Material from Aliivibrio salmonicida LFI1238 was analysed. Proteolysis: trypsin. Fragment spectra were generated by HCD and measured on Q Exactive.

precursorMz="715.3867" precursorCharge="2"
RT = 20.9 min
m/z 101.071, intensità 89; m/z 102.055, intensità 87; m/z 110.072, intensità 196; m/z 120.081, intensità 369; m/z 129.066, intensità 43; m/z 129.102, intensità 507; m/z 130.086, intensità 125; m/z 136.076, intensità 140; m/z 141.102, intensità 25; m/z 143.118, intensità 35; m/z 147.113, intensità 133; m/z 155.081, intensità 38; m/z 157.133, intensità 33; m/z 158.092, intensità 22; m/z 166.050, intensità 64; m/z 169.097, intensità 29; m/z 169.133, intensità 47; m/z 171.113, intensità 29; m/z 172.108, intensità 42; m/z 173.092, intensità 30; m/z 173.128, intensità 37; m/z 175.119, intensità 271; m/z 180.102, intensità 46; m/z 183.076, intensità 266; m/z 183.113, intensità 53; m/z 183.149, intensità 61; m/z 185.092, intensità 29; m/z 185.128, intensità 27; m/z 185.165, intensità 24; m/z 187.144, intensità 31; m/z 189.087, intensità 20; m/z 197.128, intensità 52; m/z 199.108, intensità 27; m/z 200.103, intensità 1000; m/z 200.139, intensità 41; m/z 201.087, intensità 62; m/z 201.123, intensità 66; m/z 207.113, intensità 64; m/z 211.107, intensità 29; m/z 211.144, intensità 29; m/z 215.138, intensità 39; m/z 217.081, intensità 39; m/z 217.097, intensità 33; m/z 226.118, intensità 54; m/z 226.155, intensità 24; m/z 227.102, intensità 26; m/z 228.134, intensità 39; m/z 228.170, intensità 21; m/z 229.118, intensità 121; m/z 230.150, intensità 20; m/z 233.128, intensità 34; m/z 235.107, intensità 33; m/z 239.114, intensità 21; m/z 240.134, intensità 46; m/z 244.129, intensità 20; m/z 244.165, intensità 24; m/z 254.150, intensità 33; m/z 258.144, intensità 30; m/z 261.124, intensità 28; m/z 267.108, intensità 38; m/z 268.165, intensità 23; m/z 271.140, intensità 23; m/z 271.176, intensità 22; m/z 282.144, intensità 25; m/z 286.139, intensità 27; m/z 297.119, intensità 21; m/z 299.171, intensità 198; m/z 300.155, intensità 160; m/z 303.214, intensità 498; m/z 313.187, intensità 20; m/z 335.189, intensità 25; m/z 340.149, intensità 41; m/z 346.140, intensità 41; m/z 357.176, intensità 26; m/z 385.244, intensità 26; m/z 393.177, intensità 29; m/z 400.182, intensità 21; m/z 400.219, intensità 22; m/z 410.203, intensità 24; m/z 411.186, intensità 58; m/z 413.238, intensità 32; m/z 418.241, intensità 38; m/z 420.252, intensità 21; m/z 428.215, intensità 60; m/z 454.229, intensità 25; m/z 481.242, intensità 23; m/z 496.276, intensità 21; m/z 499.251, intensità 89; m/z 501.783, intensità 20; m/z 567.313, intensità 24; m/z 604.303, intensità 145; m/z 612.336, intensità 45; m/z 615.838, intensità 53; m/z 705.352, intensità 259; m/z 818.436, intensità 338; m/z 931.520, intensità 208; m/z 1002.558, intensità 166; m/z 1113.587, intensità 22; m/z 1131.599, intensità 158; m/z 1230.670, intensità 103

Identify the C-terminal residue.
Arginine, R.

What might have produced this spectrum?
AQVEAILTGEDKR
Confidence: 0.99

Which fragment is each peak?
y1+ +R 175.119
y2+ +K 303.214
y3+ +D 418.241
y5+ +GE 604.303
y6+ +T 705.352
y7+ +L 818.436
y8+ +I 931.520
y9+ +A 1002.558
y9++ 501.783
y10+ +E 1131.599
y11+ +V 1230.670
y11++ 615.838
b2+ +AQ 200.103
b3+ +V 299.171
b4+ +E 428.215
b5+ +A 499.251
b6+ +I 612.336
y1-NH3+ 158.092
y10-H2O+ 1113.587
b2-NH3+ 183.076
b3-NH3+ 282.144
b4-H2O+ 410.203
b4-NH3+ 411.186
b5-H2O+ 481.242
a2+ 172.108
a3+ 271.176
a4+ 400.219
int(AI-CO) 157.133
int(EA-CO) 173.092
int(AI) 185.128
int(LT-CO) 187.144
int(LT-H2O) 197.128
int(QV-CO) 200.139
int(EA) 201.087
int(VE-CO) 201.123
int(VE-H2O) 211.107
int(LT) 215.138
int(QV) 228.134
int(VE) 229.118
int(DK) 244.129
int(VEA) 300.155
int(QVE) 357.176
int(ILTG) 385.244
int(VEAI) 413.238
Q immonium 101.071
E immonium 102.055

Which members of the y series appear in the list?
y1, y2, y3, y5, y6, y7, y8, y9, y10 and y11.

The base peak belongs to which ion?
Ion b2+ is the peak at m/z 200.103: the first 2 residues (AQ), charge 1+.

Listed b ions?
b2, b3, b4, b5 and b6.